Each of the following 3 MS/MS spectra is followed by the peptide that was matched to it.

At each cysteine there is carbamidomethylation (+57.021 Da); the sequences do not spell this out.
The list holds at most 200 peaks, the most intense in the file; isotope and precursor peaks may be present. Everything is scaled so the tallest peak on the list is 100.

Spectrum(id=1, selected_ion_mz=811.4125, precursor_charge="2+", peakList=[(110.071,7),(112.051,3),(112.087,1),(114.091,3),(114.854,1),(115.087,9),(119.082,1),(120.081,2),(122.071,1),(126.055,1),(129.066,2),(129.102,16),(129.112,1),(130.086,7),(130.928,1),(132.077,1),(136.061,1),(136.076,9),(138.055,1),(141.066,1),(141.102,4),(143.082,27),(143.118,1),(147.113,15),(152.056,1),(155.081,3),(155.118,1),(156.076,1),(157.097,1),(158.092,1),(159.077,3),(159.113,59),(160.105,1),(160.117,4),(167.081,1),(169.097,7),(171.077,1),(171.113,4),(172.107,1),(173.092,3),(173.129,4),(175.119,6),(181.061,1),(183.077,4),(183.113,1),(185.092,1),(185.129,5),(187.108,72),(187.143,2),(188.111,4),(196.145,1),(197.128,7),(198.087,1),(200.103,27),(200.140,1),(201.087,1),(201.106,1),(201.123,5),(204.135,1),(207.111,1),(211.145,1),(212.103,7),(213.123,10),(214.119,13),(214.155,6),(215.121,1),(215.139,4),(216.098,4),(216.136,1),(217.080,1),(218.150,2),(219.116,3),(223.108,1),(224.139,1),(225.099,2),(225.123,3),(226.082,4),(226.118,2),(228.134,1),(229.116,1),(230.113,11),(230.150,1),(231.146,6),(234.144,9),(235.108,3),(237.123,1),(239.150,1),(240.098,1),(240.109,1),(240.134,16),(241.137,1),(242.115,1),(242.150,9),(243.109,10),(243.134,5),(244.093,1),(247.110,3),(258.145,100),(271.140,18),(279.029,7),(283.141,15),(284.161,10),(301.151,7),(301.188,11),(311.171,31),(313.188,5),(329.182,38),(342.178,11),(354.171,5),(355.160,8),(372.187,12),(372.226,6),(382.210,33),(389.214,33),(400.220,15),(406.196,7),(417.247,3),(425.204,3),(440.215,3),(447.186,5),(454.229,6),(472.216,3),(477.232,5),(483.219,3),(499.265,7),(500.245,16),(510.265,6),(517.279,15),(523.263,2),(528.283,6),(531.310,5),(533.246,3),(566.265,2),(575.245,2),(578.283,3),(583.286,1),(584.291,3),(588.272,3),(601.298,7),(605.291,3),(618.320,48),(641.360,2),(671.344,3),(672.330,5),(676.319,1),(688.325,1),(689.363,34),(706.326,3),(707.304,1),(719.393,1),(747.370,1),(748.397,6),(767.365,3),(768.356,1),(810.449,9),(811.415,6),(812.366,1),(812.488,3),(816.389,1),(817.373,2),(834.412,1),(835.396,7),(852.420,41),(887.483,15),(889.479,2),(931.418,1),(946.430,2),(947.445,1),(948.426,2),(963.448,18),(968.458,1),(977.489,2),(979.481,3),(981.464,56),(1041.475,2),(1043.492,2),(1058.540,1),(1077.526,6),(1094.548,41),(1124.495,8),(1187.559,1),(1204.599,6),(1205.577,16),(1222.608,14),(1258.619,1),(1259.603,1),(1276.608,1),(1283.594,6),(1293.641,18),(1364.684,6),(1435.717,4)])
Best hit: SVAAAQIEYATQNQK
P(correct): 0.99
Labelled peaks: 115.087 -> internal AA-28, 129.102 -> y1-18, 130.086 -> y1-17, 136.076 -> Imm-Y, 143.082 -> internal AA, 143.118 -> internal VA-28, 147.113 -> y1, 155.081 -> internal AT-18, 159.113 -> a2, 160.117 -> a2 isotope, 169.097 -> b2-18, 171.113 -> internal VA, 172.107 -> internal AQ-28, 173.092 -> internal AT, 187.108 -> b2, 188.111 -> b2 isotope, 200.103 -> internal AQ, 201.106 -> internal AQ isotope, 207.111 -> internal YA-28, 212.103 -> internal TQ-18, 214.119 -> internal AAA, 214.155 -> internal QI-28, 215.121 -> internal AAA isotope, 215.139 -> internal IE-28, 225.123 -> internal IE-18, 230.113 -> internal TQ, 230.150 -> a3, 235.108 -> internal YA, 240.134 -> b3-18, 241.137 -> b3-18 isotope, 242.150 -> internal QI, 243.109 -> internal QN, 243.134 -> internal IE, 258.145 -> b3, 271.140 -> internal AAQ, 283.141 -> internal ATQ-18, 301.151 -> internal ATQ, 301.188 -> a4, 311.171 -> b4-18, 313.188 -> internal AQI, 329.182 -> b4, 342.178 -> internal AAAQ, 372.187 -> y3-17, 372.226 -> a5, 382.210 -> b5-18, 389.214 -> y3, 400.220 -> b5, 406.196 -> internal IEY, 472.216 -> internal TQNQ, 477.232 -> internal IEYA, 499.265 -> y4-18, 500.245 -> y4-17, 510.265 -> b6-18, 528.283 -> b6, 601.298 -> y5-17, 618.320 -> y5, 641.360 -> b7, 671.344 -> y6-18, 672.330 -> y6-17, 689.363 -> y6, 811.415 -> parent^2+, 834.412 -> y7-18, 835.396 -> y7-17, 852.420 -> y7, 963.448 -> y8-18, 981.464 -> y8, 1077.526 -> y9-17, 1094.548 -> y9, 1204.599 -> y10-18, 1205.577 -> y10-17, 1222.608 -> y10, 1276.608 -> y11-17, 1293.641 -> y11, 1364.684 -> y12, 1435.717 -> y13

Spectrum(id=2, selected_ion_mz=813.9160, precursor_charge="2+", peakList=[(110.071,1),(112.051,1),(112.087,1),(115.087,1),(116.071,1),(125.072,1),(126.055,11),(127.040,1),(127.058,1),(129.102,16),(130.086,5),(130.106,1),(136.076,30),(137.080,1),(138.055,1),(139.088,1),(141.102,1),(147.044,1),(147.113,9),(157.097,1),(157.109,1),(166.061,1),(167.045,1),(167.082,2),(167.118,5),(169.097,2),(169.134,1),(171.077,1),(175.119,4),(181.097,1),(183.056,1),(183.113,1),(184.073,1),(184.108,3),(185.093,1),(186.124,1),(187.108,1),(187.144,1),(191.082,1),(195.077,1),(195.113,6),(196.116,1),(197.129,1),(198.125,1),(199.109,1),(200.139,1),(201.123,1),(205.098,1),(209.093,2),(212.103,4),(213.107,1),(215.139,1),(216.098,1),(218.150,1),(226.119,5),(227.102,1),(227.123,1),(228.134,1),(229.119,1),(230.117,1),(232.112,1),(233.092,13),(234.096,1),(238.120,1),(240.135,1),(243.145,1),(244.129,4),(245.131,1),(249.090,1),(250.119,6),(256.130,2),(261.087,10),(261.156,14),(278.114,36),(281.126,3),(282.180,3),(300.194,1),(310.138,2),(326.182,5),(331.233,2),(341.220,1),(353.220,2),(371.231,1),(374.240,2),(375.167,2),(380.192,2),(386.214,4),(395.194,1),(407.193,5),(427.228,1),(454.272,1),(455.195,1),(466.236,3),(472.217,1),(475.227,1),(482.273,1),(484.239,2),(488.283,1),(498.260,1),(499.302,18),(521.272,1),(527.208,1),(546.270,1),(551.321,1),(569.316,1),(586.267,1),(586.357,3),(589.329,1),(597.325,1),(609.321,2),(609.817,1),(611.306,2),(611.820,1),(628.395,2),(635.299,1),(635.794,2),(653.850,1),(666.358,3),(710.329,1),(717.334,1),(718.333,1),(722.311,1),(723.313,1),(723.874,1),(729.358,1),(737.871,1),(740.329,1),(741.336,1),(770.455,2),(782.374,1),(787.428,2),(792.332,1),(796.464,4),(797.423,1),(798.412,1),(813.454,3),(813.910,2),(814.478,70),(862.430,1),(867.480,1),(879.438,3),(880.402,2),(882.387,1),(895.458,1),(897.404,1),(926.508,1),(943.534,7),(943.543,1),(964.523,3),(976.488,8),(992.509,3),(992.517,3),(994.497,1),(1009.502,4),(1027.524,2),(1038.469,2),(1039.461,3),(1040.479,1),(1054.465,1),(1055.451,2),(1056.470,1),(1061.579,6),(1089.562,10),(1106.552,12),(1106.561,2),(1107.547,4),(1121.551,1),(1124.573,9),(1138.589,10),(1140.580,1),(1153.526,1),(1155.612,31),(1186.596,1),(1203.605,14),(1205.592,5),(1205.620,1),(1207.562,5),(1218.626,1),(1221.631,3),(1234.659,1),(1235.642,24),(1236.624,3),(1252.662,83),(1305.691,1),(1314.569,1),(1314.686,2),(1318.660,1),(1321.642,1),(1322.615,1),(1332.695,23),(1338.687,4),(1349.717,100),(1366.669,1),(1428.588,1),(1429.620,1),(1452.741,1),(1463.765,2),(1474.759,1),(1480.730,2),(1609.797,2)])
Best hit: YNPPPDRPTTNLNK
P(correct): 0.99
Labelled peaks: 112.087 -> Imm-R-17, 129.102 -> y1-18, 130.086 -> y1-17, 130.106 -> y1-18 isotope, 136.076 -> Imm-Y, 137.080 -> Imm-Y isotope, 147.113 -> y1, 167.118 -> internal PP-28, 181.097 -> internal PT-18, 184.108 -> internal NP-28, 195.113 -> internal PP, 196.116 -> internal PP isotope, 199.109 -> internal PT, 200.139 -> internal NL-28, 212.103 -> internal NP, 213.107 -> internal NP isotope, 216.098 -> internal TN, 228.134 -> internal NL, 243.145 -> y2-18, 244.129 -> y2-17, 245.131 -> y2-17 isotope, 250.119 -> a2, 261.087 -> b2-17, 261.156 -> y2, 278.114 -> b2, 310.138 -> internal PPD, 374.240 -> y3, 375.167 -> b3, 407.193 -> internal PPPD, 455.195 -> b4-17, 472.217 -> b4, 488.283 -> y4, 521.272 -> y9-17^2+, 589.329 -> y5, 666.358 -> y12-18^2+, 723.874 -> y13-17^2+, 787.428 -> y7, 926.508 -> y8-17, 943.534 -> y8, 1121.551 -> b10-18, 1138.589 -> y10-17, 1155.612 -> y10, 1234.659 -> y11-18, 1235.642 -> y11-17, 1252.662 -> y11, 1332.695 -> y12-17, 1338.687 -> a12, 1349.717 -> y12, 1366.669 -> b12, 1463.765 -> y13, 1480.730 -> b13

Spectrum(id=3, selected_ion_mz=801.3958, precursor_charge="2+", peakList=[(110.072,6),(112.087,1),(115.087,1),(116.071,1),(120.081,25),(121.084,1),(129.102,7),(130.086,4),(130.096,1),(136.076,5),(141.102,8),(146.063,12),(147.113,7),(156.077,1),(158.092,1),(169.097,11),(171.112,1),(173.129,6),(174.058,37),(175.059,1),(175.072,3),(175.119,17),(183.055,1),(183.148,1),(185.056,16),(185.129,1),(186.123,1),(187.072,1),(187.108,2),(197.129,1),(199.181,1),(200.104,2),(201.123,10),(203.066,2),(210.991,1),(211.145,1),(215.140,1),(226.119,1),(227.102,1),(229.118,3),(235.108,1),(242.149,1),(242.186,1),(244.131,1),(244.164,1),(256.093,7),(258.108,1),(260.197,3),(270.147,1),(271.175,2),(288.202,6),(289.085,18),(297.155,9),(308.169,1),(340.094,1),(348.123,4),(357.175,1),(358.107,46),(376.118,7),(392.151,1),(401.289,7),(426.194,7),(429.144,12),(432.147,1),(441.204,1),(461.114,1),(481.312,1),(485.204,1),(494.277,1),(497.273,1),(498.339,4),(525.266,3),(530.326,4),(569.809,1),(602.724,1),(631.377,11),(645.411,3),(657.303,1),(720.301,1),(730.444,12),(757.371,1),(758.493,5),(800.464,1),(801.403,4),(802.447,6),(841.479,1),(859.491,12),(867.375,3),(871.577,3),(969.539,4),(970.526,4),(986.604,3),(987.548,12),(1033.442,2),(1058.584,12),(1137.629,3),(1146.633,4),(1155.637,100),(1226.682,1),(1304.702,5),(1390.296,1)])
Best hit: [+42.0106]-MDSAPAQEVTELLR
P(correct): 0.99
Labelled peaks: 112.087 -> Imm-R-17, 141.102 -> internal AP-28, 146.063 -> a1, 158.092 -> y1-17, 169.097 -> internal AP, 173.129 -> internal VT-28, 174.058 -> b1, 175.072 -> internal DS-28, 175.119 -> y1, 185.056 -> internal DS-18, 200.104 -> internal AQ, 201.123 -> internal VT, 203.066 -> internal DS, 229.118 -> internal EV, 258.108 -> internal QE, 271.175 -> y2-17, 288.202 -> y2, 289.085 -> b2, 297.155 -> internal PAQ, 348.123 -> a3, 357.175 -> internal QEV, 358.107 -> b3-18, 376.118 -> b3, 401.289 -> y3, 429.144 -> b4-18, 494.277 -> y8^2+, 525.266 -> internal PAQEV, 530.326 -> y4, 569.809 -> y10-17^2+, 631.377 -> y5, 730.444 -> y6, 841.479 -> y7-18, 859.491 -> y7, 969.539 -> y8-18, 970.526 -> y8-17, 987.548 -> y8, 1058.584 -> y9, 1137.629 -> y10-18, 1155.637 -> y10, 1226.682 -> y11

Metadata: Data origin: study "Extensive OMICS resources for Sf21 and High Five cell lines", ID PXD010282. Species listed for the study: Spodoptera frugiperda and Trichoplusia ni. Peptides were produced with trypsin as the protease. Note that fragments of known charge are reported as if singly charged.